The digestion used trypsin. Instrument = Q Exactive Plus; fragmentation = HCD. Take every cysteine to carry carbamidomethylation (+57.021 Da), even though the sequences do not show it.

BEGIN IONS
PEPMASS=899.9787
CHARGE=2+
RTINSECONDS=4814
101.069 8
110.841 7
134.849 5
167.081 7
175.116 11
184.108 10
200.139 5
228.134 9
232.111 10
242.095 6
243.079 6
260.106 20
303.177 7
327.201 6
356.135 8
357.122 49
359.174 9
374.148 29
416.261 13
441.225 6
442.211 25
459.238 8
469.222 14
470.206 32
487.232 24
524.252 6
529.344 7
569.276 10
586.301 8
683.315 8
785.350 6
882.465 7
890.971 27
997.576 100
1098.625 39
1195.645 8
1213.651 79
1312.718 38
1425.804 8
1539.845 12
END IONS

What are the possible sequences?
{"QMNLVDTPGTNVILQR": "confident, 99%"}

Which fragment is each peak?
175.116 → y1+
303.177 → y2+
416.261 → y3+
529.344 → y4+
997.576 → y9+
1098.625 → y10+
1213.651 → y11+
1312.718 → y12+
1425.804 → y13+
1539.845 → y14+
260.106 → b2+
374.148 → b3+
487.232 → b4+
586.301 → b5+
1195.645 → y11-H2O+
242.095 → b2-H2O+
243.079 → b2-NH3+
356.135 → b3-H2O+
357.122 → b3-NH3+
469.222 → b4-H2O+
470.206 → b4-NH3+
569.276 → b5-NH3+
683.315 → b6-H2O+
785.350 → b7-NH3+
101.069 → a1+
232.111 → a2+
459.238 → a4+
890.971 → precursor-H2O++
200.139 → internal NL-CO
228.134 → internal NL
327.201 → internal NLV
359.174 → internal MNL